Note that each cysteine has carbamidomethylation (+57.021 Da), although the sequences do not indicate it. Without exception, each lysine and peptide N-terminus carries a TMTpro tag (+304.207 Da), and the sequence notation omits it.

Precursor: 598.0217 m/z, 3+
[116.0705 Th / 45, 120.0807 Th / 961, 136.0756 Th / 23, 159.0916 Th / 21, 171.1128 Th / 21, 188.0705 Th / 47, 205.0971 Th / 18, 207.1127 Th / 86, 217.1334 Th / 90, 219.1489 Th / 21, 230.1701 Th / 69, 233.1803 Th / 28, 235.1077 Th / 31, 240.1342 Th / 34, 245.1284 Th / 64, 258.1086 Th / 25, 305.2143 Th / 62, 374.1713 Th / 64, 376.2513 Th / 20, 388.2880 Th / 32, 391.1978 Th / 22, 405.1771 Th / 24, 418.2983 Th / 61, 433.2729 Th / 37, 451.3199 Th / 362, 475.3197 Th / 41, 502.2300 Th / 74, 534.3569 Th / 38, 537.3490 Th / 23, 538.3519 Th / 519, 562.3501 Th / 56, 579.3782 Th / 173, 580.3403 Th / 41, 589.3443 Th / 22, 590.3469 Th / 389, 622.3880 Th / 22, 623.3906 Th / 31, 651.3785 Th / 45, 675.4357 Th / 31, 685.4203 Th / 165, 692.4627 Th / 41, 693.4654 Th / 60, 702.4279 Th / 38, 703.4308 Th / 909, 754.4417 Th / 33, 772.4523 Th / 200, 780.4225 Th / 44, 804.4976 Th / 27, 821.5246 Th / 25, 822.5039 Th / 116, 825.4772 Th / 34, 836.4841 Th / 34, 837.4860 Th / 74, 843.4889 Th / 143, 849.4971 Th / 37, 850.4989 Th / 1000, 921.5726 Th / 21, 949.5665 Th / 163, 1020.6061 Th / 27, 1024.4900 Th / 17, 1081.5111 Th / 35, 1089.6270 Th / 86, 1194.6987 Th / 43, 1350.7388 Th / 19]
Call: IGDLFVASFSK, very high, 99%
Mods: only the fixed ones; Monoisotopic mass: 1791.0428 Da; Precursor error: +0.3 ppm; Explained intensity: 77%; Measured neutral mass: 1791.043 Da; Order taken from the database: none
What each peak is:
[116.0705 Th / 45 "none", 120.0807 Th / 961 "immonium F", 136.0756 Th / 23 "none", 159.0916 Th / 21 "none", 171.1128 Th / 21 "internal VA", 188.0705 Th / 47 "none", 205.0971 Th / 18 "none", 207.1127 Th / 86 "internal SF-28", 217.1334 Th / 90 "none", 219.1489 Th / 21 "none", 230.1701 Th / 69 "none", 233.1803 Th / 28 "none", 235.1077 Th / 31 "internal SF", 240.1342 Th / 34 "none", 245.1284 Th / 64 "none", 258.1086 Th / 25 "none", 305.2143 Th / 62 "intact tag", 374.1713 Th / 64 "none", 376.2513 Th / 20 "none", 388.2880 Th / 32 "none", 391.1978 Th / 22 "none", 405.1771 Th / 24 "none", 418.2983 Th / 61 "b(1)", 433.2729 Th / 37 "none", 451.3199 Th / 362 "y(1)", 475.3197 Th / 41 "b(2)", 502.2300 Th / 74 "none", 534.3569 Th / 38 "none", 537.3490 Th / 23 "none", 538.3519 Th / 519 "y(2)", 562.3501 Th / 56 "a(3)", 579.3782 Th / 173 "none", 580.3403 Th / 41 "none", 589.3443 Th / 22 "none", 590.3469 Th / 389 "b(3)", 622.3880 Th / 22 "none", 623.3906 Th / 31 "none", 651.3785 Th / 45 "none", 675.4357 Th / 31 "a(4)", 685.4203 Th / 165 "y(3)", 692.4627 Th / 41 "none", 693.4654 Th / 60 "none", 702.4279 Th / 38 "none", 703.4308 Th / 909 "b(4)", 754.4417 Th / 33 "y(4)-18", 772.4523 Th / 200 "y(4)", 780.4225 Th / 44 "none", 804.4976 Th / 27 "none", 821.5246 Th / 25 "none", 822.5039 Th / 116 "a(5)", 825.4772 Th / 34 "y(5)-18", 836.4841 Th / 34 "none", 837.4860 Th / 74 "none", 843.4889 Th / 143 "y(5)", 849.4971 Th / 37 "none", 850.4989 Th / 1000 "b(5)", 921.5726 Th / 21 "a(6)", 949.5665 Th / 163 "b(6)", 1020.6061 Th / 27 "b(7)", 1024.4900 Th / 17 "none", 1081.5111 Th / 35 "none", 1089.6270 Th / 86 "y(7)", 1194.6987 Th / 43 "none", 1350.7388 Th / 19 "none"]

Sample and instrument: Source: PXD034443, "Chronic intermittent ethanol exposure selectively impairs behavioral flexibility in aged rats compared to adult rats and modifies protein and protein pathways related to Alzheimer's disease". Sample from Rattus norvegicus. Hippocampus homogenized in 8 M urea/HEPES by sonication, reduced with TCEP, alkylated with iodoacetamide, trypsin digested; TMTpro labelled, fractionated, phosphopeptides enriched for phospho runs; analysed on Q Exactive HF. Sample details: material: hippocampus; time: young adult (8 weeks old at start); tmt mix: ethanol gavage and water gavage rats; fraction: 22. The protease here was trypsin. Data acquired on Q Exactive HF.